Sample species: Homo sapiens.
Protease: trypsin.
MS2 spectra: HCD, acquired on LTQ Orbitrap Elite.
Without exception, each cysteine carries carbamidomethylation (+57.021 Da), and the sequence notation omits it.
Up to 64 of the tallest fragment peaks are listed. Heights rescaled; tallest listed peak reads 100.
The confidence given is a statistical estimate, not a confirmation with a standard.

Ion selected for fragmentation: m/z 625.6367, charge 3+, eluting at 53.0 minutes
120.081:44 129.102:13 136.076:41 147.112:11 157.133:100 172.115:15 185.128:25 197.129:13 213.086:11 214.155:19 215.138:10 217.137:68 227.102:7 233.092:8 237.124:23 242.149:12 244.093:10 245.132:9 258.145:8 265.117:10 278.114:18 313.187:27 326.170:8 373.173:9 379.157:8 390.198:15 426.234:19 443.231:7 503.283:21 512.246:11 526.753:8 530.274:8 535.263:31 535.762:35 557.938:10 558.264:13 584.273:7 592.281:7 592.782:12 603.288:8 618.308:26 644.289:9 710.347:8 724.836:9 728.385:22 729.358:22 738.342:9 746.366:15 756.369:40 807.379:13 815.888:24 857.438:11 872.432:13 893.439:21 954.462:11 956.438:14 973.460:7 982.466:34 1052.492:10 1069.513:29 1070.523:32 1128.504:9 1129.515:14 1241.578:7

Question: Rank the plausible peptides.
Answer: MIERPEPEFQDLNEK
How sure: 99%

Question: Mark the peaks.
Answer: 147.112 -> y1, 390.198 -> y3, 503.283 -> y4, 618.308 -> y5, 746.366 -> y6, 893.439 -> y7, 815.888 -> y13++, 872.432 -> y14++, 245.132 -> b2, 530.274 -> b4, 756.369 -> b6, 982.466 -> b8, 129.102 -> y1-H2O, 258.145 -> y2-H2O, 373.173 -> y3-NH3, 807.379 -> y13-NH3++, 217.137 -> a2, 512.246 -> internal ERPE, 120.081 -> F immonium

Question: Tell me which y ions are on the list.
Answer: y1, y3, y4, y5, y6, y7, y13 and y14.